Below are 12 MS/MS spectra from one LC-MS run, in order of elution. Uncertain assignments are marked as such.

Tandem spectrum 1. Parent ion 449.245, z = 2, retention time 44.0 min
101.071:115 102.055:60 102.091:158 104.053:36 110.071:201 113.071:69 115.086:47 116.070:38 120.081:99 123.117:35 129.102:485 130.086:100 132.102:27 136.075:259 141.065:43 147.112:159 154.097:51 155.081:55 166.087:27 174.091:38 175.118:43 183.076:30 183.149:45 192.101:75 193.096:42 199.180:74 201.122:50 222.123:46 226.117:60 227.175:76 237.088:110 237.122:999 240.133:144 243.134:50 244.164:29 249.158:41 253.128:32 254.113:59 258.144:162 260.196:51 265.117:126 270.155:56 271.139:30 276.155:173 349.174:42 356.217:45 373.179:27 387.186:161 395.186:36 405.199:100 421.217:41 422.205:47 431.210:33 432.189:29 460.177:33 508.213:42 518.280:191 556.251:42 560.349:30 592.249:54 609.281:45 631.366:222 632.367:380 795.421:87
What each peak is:
y1 +K	147.112
y2 +E	276.155
y3 +E	405.199
y4 +L	518.280
y5 +I	631.366
b2 +TY	265.117
y1-H2O	129.102
y1-NH3	130.086
y2-H2O	258.144
y3-H2O	387.186
a2	237.122
internal IL-CO	199.180
internal IL	227.175
internal LE	243.134
internal ILE	356.217
imm(E)	102.055
imm(Y)	136.075
y5 M+1	632.367
Assignment: TYILEEK as its M+2 isotope - secure, 99%
Monoisotopic mass: 894.4698 Da | Precursor neutral mass: 896.475 Da (M+2 peak)

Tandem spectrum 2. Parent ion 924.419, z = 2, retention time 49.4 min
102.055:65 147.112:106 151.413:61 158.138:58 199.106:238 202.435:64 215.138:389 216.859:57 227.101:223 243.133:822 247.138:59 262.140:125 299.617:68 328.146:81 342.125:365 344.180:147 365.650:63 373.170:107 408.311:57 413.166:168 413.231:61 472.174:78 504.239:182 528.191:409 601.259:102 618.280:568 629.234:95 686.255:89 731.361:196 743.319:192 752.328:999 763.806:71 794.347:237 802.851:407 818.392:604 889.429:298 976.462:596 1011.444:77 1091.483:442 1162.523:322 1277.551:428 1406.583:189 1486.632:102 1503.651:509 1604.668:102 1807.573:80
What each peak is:
y1 +K	147.112
y2 +D	262.140
y4 +NQ	504.239
y5 +N	618.280
y6 +I	731.361
y7 +S	818.392
y8 +A	889.429
y9 +S	976.462
y10 +D	1091.483
y11 +A	1162.523
y12 +D	1277.551
y13 +E	1406.583
y14 +P	1503.651
y14++	752.328
y15++ +T	802.851
b2 +IE	243.133
b3 +T	344.180
y3-NH3	373.170
y5-NH3	601.259
y14-NH3	1486.632
y14-H2O++	743.319
a2	215.138
internal TP	199.106
internal PE	227.101
internal ETP	328.146
internal PED	342.125
internal PEDA	413.166
internal NNQD	472.174
internal PEDAD	528.191
imm(E)	102.055
Assignment: IETPEDADSASINNQDK as its M+1 isotope - secure, 99%
Monoisotopic mass: 1845.8228 Da | Protein: Cell wall hydrolase (GXM18_15210, A0ABX6J9D7) | Protein positions: 37-53 | Species: Blautia producta | Precursor neutral mass: 1846.823 Da (M+1 peak)

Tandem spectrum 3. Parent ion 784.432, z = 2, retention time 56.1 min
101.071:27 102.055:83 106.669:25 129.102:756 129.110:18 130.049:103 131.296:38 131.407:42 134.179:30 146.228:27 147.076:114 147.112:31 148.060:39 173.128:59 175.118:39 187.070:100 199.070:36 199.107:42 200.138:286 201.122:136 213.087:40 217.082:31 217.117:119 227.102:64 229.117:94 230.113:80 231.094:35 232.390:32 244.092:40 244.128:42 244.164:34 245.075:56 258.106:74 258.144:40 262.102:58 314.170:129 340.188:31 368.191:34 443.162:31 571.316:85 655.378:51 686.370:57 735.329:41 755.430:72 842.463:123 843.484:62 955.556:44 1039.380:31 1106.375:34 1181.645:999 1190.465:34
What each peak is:
y1 +R	175.118
y5	571.316
y7 +LA	755.430
y8 +S	842.463
y9 +L	955.556
y11 +PE	1181.645
y12++ +K	655.378
b2 +GE	187.070
b3 +A	258.106
b4-H2O	368.191
a3	230.113
imm(E)	102.055
Assignment: GEAKPELSLAPVAER as its M+1 isotope - secure, 99%
Monoisotopic mass: 1565.8413 Da | Protein: Phosphoglycerate kinase (pgk, A0ABX6JFP6) | Protein positions: 66-80 | Species: Blautia producta | Precursor neutral mass: 1566.849 Da (M+1 peak)

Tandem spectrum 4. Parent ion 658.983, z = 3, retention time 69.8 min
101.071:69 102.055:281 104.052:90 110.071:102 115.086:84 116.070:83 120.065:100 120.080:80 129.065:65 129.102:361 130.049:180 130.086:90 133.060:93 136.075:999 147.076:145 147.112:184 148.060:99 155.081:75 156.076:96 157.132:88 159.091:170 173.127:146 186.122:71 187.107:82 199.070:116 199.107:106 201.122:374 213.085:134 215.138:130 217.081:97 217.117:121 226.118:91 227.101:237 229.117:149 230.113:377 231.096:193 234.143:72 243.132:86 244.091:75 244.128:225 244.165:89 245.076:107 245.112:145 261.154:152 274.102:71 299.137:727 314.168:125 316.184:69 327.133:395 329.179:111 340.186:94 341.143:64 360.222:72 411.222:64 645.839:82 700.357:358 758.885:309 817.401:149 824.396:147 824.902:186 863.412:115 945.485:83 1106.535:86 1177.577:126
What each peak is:
y1 +K	147.112
y2 +N	261.154
y3 +V	360.222
y6 +PQD	700.357
y7 +Y	863.412
y9 +DK	1106.535
y10 +A	1177.577
y11++ +L	645.839
y13++ +PE	758.885
y14++ +M	824.396
b2 +YY	327.133
y1-H2O	129.102
y1-NH3	130.086
y2-NH3	244.128
a2	299.137
internal PE-CO	199.107
internal EL-CO	215.138
internal PQ	226.118
internal PE	227.101
internal EL	243.132
internal QD	244.091
internal ELA	314.168
internal PEL	340.186
internal PQD	341.143
internal PELA	411.222
imm(Q)	101.071
imm(E)	102.055
imm(M)	104.052
imm(Y)	136.075
y14++ M+1	824.902
Assignment: YYMPELADKYPQDVNK as its M+1 isotope - secure, 99%
Monoisotopic mass: 1972.9241 Da | Protein: ABC transporter substrate-binding protein (GXM18_26750, A0ABX6JJ88) | Protein positions: 337-352 | Species: Blautia producta | Precursor neutral mass: 1973.927 Da (M+1 peak)

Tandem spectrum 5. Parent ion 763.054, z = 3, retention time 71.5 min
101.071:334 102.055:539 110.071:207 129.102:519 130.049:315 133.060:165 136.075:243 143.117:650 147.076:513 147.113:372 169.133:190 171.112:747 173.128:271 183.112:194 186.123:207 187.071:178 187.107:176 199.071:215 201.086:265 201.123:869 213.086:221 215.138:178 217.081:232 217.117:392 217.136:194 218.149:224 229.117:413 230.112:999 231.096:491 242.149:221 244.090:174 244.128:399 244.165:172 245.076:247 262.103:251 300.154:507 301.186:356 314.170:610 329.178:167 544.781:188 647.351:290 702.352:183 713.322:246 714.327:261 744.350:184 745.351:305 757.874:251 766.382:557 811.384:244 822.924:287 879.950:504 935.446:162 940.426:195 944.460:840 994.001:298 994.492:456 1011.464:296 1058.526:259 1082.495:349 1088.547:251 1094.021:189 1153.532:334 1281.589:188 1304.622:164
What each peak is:
y1 +K	147.113
y2 +A	218.149
y9	1088.547
y9++	544.781
y11 +TD	1304.622
y12++ +V	702.352
y13++ +Q	766.382
y14++ +I	822.924
y15++ +N	879.950
y16++ +E	944.460
y17++ +V	994.001
y18++ +E	1058.526
b2 +VA	171.112
b3 +E	300.154
y1-H2O	129.102
y2-NH3	201.123
y13-NH3++	757.874
a2	143.117
internal EIA	314.170
imm(Q)	101.071
imm(E)	102.055
Assignment: VAEVENIQVTDERVDEEIAK as its M+1 isotope - secure, 99%
Monoisotopic mass: 2285.1387 Da | Protein: Trigger factor (tig, A0ABX6J5N0) | Protein positions: 365-384 | Species: Blautia producta | Precursor neutral mass: 2286.140 Da (M+1 peak)

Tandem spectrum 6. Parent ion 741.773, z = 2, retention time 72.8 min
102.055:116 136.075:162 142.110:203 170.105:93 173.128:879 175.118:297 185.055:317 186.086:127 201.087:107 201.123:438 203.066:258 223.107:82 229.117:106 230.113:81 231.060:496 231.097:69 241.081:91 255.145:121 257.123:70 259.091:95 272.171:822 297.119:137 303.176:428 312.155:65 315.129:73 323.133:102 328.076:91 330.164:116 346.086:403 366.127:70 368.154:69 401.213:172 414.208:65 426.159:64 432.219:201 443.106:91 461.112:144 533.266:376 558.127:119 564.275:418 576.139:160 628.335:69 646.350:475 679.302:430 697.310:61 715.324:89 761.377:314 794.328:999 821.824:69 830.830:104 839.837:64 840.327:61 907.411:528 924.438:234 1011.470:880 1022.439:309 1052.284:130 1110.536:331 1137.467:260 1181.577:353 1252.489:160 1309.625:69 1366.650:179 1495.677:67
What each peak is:
y1 +R	175.118
y2 +P	272.171
y3 +E	401.213
y4 +Y	564.275
y5 +D	679.302
y6 +D	794.328
y7 +L	907.411
y8 +D	1022.439
y9 +D	1137.467
y10 +D	1252.489
b2 +DD	231.060
b3 +D	346.086
b4 +D	461.112
b5 +D	576.139
y2-NH3	255.145
b3-H2O	328.076
b4-H2O	443.106
b5-H2O	558.127
a2	203.066
internal DL-CO	201.123
internal DL	229.117
imm(E)	102.055
imm(Y)	136.075
Assignment: DDDDDLDDYEPR - probable, 90%
Monoisotopic mass: 1481.5430 Da | Protein: Cell division protein SepF (sepF, A0ABX6J765) | Protein positions: 46-57 | Species: Blautia producta | Precursor neutral mass: 1481.531 Da | Peptide ends: one end was not made by the enzyme

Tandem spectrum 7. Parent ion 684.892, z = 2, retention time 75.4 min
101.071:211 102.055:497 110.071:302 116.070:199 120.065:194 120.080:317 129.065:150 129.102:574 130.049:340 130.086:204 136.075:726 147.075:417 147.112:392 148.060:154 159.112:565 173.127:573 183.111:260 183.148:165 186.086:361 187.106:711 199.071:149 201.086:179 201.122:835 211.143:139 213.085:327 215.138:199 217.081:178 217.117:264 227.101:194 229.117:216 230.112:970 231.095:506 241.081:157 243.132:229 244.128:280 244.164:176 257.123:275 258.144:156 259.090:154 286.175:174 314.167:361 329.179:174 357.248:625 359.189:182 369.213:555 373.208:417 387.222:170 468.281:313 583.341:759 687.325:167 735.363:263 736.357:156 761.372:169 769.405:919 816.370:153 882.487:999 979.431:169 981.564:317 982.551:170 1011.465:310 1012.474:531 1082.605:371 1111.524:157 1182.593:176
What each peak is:
y1 +K	147.112
y3 +PL	357.248
y5 +PE	583.341
y7 +GE	769.405
y9 +VI	981.564
y10 +T	1082.605
b2 +SV	187.106
b3 +V	286.175
b4 +T	387.222
b9	882.487
y1-H2O	129.102
y1-NH3	130.086
b4-H2O	369.213
b5-H2O	468.281
a2	159.112
imm(E)	102.055
Assignment: SVVTVIGEPEPLK as its M+1 isotope - secure, 99%
Monoisotopic mass: 1366.7708 Da | Protein: glutamate formimidoyltransferase (ftcD, A0ABX6J567) | Protein positions: 47-59 | Species: Blautia producta | Precursor neutral mass: 1367.769 Da (M+1 peak)

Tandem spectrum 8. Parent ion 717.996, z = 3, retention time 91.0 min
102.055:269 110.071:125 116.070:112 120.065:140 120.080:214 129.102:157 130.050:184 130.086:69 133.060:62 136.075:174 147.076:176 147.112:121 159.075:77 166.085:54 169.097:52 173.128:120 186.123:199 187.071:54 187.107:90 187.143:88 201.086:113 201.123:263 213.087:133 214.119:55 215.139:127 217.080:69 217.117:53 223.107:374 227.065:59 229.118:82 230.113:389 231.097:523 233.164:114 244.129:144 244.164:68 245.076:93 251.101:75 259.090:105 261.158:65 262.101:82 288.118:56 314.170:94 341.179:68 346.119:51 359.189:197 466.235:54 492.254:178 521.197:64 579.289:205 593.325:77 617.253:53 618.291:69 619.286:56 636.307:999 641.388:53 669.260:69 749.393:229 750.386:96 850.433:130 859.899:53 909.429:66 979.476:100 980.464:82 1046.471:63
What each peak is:
y4	492.254
y5 +S	579.289
y6 +G	636.307
y7 +I	749.393
y8 +T	850.433
y9 +E	979.476
b2 +SY	251.101
y6-H2O	618.291
y6-NH3	619.286
a2	223.107
internal SAE	288.118
internal TIGS	359.189
imm(E)	102.055
imm(F)	120.080
imm(Y)	136.075
Assignment: SYSDNFGLSAEETIGSGPYR as its M+2 isotope - probable, 90%
Monoisotopic mass: 2148.9600 Da | Protein: ABC transporter substrate-binding protein (GXM18_23320, A0ABX6JDH6) | Protein positions: 193-212 | Species: Blautia producta | Precursor neutral mass: 2150.966 Da (M+2 peak)

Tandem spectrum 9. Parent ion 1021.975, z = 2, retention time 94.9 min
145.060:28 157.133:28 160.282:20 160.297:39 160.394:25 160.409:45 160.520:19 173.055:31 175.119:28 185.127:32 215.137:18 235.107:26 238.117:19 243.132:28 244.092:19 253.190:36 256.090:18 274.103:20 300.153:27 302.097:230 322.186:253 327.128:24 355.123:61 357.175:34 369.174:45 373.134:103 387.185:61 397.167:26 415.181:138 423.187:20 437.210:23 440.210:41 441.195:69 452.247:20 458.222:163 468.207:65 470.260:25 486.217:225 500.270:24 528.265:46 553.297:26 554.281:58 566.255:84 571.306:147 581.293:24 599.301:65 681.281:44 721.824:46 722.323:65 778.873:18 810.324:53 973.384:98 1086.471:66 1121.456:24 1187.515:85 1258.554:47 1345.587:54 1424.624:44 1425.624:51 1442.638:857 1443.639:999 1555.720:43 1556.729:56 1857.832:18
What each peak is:
y1 +R	175.119
y2 +F	322.186
y3 +D	437.210
y4 +E	566.255
y5 +D	681.281
y6 +E	810.324
y7 +Y	973.384
y8 +L	1086.471
y9 +T	1187.515
y10 +A	1258.554
y11 +S	1345.587
y12 +P	1442.638
y12++	721.824
y13 +I	1555.720
b2 +IA	185.127
b3 +N[+0.9840]	300.153
b4 +G	357.175
b5 +E	486.217
b6 +I	599.301
y12-H2O	1424.624
b5-H2O	468.207
b6-H2O	581.293
a2	157.133
a5	458.222
a6	571.306
internal N[+0.9840]G-CO	145.060
internal N[+0.9840]G	173.055
internal TL	215.137
internal EI	243.132
internal AN[+0.9840]G	244.092
internal N[+0.9840]GE	302.097
internal AN[+0.9840]GE	373.134
internal N[+0.9840]GEI	415.181
internal PSATL	470.260
y12++ M+1	722.323
y12-H2O M+1	1425.624
y12 M+1	1443.639
y13 M+1	1556.729
Assignment: IAN[+0.9840]GEIPSATLYEDEDFR as its M+2 isotope - probable, 90%
Monoisotopic mass: 2039.9324 Da | Protein: HIT family protein (GXM18_12455, A0ABX6J881) | Protein positions: 9-26 | Species: Blautia producta | Precursor neutral mass: 2041.935 Da (M+2 peak)

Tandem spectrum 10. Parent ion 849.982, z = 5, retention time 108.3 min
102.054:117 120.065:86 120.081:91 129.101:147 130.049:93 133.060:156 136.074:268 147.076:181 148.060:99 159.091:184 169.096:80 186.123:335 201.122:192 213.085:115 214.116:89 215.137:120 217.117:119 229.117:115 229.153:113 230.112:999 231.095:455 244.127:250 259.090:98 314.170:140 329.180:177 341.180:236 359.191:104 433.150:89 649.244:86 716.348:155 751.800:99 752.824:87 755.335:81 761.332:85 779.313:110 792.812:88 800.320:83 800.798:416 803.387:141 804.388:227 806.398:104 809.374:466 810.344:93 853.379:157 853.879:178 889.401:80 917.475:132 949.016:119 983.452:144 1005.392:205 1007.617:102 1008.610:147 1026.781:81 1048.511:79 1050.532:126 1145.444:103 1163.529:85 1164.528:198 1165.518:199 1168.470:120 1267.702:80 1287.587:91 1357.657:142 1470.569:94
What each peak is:
y9	1145.444
y12++ +QHV	755.335
y14++ +PV	853.379
b7	761.332
b9 +DE	1005.392
b10 +Y	1168.470
y1-H2O	129.101
imm(E)	102.054
imm(F)	120.081
imm(Y)	136.074
y14++ M+1	853.879
Assignment: KSDDSDIDEYEDIEEKLEQDAAPVQHVSEEDFDFEK as its M+2 isotope - uncertain, 50%; else KSDDSDIDEYEDIEEKLEQDAAPVQ[+0.9840]HVSEEDFDFEK as its M+1 isotope - outside chance, 5%
The 1 Da shift has two readings: isotope or deamidation.
Precursor neutral mass: 4244.874 Da (M+2 peak)

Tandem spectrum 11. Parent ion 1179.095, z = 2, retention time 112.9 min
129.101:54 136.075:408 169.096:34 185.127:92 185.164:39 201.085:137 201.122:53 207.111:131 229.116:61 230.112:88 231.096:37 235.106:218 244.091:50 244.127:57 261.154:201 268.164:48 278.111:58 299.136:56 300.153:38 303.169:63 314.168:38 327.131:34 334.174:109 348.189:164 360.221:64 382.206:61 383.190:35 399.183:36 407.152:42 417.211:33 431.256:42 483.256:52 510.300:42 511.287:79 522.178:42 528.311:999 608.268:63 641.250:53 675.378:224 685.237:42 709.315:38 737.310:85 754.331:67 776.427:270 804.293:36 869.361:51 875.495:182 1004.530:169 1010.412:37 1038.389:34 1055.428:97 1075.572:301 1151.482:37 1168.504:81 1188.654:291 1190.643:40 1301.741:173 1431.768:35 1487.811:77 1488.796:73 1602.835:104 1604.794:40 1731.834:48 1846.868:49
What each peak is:
y2 +NK	261.154
y3 +V	360.221
y4 +A	431.256
y5 +P	528.311
y6 +F	675.378
y7 +T	776.427
y8 +V	875.495
y9 +E	1004.530
y10 +A	1075.572
y11 +L	1188.654
y12 +I	1301.741
y14 +GE	1487.811
y15 +D	1602.835
b2 +IA	185.127
b3 +Y	348.189
b6 +YNE	754.331
b7 +D	869.361
b9 +GE	1055.428
b10 +I	1168.504
y1-H2O	129.101
y2-NH3	244.127
y5-NH3	511.287
b5-NH3	608.268
b6-NH3	737.310
b9-NH3	1038.389
b10-NH3	1151.482
internal PA	169.096
internal AE	201.085
internal VT	201.122
internal AY-CO	207.111
internal EV	229.116
internal AY	235.106
internal NE	244.091
internal PAV	268.164
internal YN	278.111
internal YY-CO	299.136
internal GEI	300.153
internal LAE	314.168
internal YY	327.131
internal PAVN	382.206
internal YNE	407.152
internal TFPA	417.211
internal YNED	522.178
imm(Y)	136.075
Assignment: IAYYNEDGEILAEVTFPAVNK as its M+1 isotope - secure, 99%
Monoisotopic mass: 2355.1634 Da | Protein: N-acetyltransferase (GXM18_06455, A0ABX6J514) | Protein positions: 10-30 | Species: Blautia producta | Precursor neutral mass: 2356.175 Da (M+1 peak)

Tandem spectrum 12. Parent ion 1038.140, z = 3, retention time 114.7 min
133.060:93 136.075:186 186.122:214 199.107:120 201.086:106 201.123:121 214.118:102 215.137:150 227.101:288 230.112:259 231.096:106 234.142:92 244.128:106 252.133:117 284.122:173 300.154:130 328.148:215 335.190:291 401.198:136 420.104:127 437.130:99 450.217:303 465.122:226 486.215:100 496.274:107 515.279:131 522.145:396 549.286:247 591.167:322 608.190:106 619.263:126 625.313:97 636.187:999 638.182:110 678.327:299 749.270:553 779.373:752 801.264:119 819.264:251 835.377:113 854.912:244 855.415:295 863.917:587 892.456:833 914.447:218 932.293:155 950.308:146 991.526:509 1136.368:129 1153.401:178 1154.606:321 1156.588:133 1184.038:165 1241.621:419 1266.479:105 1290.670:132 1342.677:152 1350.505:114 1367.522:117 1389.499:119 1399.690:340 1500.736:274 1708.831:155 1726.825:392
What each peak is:
y2 +SK	234.142
y3 +T	335.190
y4 +D	450.217
y5 +V	549.286
y6 +E	678.327
y7 +T	779.373
y8 +L	892.456
y9 +V	991.526
y9++	496.274
y11 +SY	1241.621
y12 +T	1342.677
y13 +G	1399.690
y14 +T	1500.736
y16 +PE	1726.825
y16++	863.917
y17++ +T	914.447
y16-H2O	1708.831
y16-H2O++	854.912
y16-NH3++	855.415
b11-H2O	1153.401
b12-H2O	1266.479
b13-H2O	1367.522
internal TP	199.107
internal IS	201.123
internal IT	215.137
internal PE	227.101
internal ET	231.096
internal GEI	300.154
internal TPE	328.148
internal PETGT	486.215
imm(Y)	136.075
Assignment: CPYCGNISM[+15.9949]GEITPETGTSYVLTEVDTSK as its M+1 isotope - probable, 85%
Protein: Uncharacterized protein (GXM18_09370, A0ABX6JDQ8) | Protein positions: 4-32 | Species: Blautia producta | Precursor neutral mass: 3111.398 Da (M+1 peak)

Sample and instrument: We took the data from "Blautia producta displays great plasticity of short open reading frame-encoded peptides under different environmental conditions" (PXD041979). The specimen is from Blautia producta ATCC 27340 = DSM 2950. Conditions of this sample: strain: DSM 2950; genome: CP039126; material: cells; time: exponential phase; medium: YCFA; extract: low-molecular-weight fraction, basic depletion (ACN/TEAB). Digestion protease: trypsin. Fragmented using HCD.